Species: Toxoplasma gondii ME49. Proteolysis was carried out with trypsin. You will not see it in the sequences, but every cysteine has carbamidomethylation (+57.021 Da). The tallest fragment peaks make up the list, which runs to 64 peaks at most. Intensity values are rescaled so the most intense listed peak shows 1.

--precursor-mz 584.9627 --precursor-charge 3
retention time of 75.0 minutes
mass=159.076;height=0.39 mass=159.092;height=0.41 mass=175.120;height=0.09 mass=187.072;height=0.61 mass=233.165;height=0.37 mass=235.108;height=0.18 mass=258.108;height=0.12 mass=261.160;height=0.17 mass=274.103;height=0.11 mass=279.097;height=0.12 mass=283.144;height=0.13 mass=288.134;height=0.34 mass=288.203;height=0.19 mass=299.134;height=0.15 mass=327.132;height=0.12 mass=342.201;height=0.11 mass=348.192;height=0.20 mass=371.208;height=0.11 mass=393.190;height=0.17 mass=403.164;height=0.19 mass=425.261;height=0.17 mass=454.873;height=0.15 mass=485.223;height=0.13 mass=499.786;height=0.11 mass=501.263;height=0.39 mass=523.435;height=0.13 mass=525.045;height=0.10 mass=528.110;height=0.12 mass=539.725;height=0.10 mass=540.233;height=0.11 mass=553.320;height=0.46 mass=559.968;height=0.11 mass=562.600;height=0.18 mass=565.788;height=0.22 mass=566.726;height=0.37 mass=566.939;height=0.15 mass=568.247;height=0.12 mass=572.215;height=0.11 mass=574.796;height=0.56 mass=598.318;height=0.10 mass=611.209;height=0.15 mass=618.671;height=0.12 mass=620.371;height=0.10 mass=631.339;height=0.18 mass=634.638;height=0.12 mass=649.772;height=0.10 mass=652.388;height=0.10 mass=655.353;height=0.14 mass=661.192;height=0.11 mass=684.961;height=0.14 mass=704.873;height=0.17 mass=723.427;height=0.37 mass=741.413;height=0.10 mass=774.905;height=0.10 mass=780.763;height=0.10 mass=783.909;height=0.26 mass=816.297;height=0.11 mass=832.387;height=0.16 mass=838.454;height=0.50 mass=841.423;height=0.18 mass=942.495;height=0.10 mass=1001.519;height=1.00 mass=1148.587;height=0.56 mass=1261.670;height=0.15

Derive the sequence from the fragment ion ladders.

The precursor is at m/z 584.9627, its charge is 3+, and its neutral mass is 1751.866 Da.

Take water plus a proton (19.018) as the start and read the y series from the C-terminus:
y1 175.120: +156.102 = R
y2 288.203: +113.083 = L/I
y3 425.261: +137.058 = H
y4 553.320: +128.059 = Q
y5 652.388: +99.068 = V
y6 723.427: +71.039 = A
y7 838.454: +115.027 = D
y8 1001.519: +163.065 = Y
y9 1148.587: +147.068 = F
y10 1261.670: +113.083 = L/I
Going from the last y ion to the whole peptide (MH+): 491.20 = residues left unassigned

From the N-terminus, the b series, with one proton (1.007) as its origin:
b? 187.072: +186.065 = a gap that may be W, or A + D, or E + G (this step gives no order)
b? 258.108: +71.036 = A

b 258.108 plus y 1261.670 differs from the neutral mass plus two protons by 234.10 = a gap that may be A + Y, or F + S, or H + P (this step gives no order)

These steps get as far as [gap 186.065]A[gap 234.10]LFYDAVQHLR, leaving the gaps open. Leu and Ile weigh the same, so both are written L.

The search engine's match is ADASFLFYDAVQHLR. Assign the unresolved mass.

The gap of 186.065 is AD, calculated 186.064.
The gap of 234.10 is SF, calculated 234.100.
Whole peptide: calculated 1751.863 Da, measured 1751.866.

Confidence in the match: near certain
Identified fragments:
175.120  y1
288.203  y2
425.261  y3
553.320  y4
652.388  y5
723.427  y6
838.454  y7
1001.519  y8
501.263  y8++
1148.587  y9
574.796  y9++
1261.670  y10
631.339  y10++
704.873  y11++
783.909  y13++
841.423  y14++
187.072  b2
258.108  b3
565.788  y9-H2O++
774.905  y13-H2O++
327.132  b4-H2O
159.076  a2
233.165  int FL-CO
235.108  int SF
261.160  int FL
274.103  int DAS
279.097  int YD
348.192  int SFL